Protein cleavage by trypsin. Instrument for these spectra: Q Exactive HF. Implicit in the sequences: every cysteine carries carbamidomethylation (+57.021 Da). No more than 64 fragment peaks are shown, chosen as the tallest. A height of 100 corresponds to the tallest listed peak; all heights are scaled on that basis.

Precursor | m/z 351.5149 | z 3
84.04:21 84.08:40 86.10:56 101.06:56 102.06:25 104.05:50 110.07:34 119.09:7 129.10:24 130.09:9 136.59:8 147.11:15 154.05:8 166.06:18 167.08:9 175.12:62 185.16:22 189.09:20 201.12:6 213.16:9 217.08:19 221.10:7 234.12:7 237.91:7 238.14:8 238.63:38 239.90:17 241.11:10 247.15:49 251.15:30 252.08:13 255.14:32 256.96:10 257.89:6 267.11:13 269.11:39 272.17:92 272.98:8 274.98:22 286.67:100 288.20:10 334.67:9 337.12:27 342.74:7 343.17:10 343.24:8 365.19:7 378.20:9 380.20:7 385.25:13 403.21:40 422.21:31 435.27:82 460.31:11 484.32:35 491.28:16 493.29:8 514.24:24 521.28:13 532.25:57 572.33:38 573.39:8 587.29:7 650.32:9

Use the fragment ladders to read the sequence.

The precursor, m/z 351.5149 with charge state 3+, has neutral mass 1051.523 Da.

Series: y; read from: C-terminus; start: water plus a proton (19.018):
y1 175.12: +156.10 = R
y2 272.17: +97.05 = P
y3 403.21: +131.04 = M
y4 532.25: +129.04 = E
The gap from the last y ion to the whole peptide (MH+) is 520.28, which corresponds to a gap, left open

b ladder, starting at 1.007 for a proton, read from the N-terminus:
b2 251.15: +250.14 = a gap consistent with H + L/I
b3 365.19: +114.04 = N
b4 422.21: +57.02 = G
b5 521.28: +99.07 = V
b6 650.32: +129.04 = E
Spacing between the final b ion and MH+ minus water: 384.20 = a gap, left open

From these steps alone: <250.14>NGVEMPR.

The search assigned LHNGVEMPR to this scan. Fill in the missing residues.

LH weighs 250.143, for the gap of 250.14.
The whole peptide comes to 1051.523 Da, against 1051.523 measured.

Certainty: 0.99
Annotation:
| m/z | ion |
|---|---|
| 175.12 | y1 |
| 272.17 | y2 |
| 136.59 | y2²⁺ |
| 403.21 | y3 |
| 532.25 | y4 |
| 251.15 | b2 |
| 365.19 | b3 |
| 422.21 | b4 |
| 521.28 | b5 |
| 650.32 | b6 |
| 255.14 | y2-NH3 |
| 514.24 | y4-H2O |
| 493.29 | a5 |
| 84.04 | imm. E-H2O |
| 86.10 | imm. L/I |
| 102.06 | imm. E |
| 104.05 | imm. M |
| 110.07 | imm. H |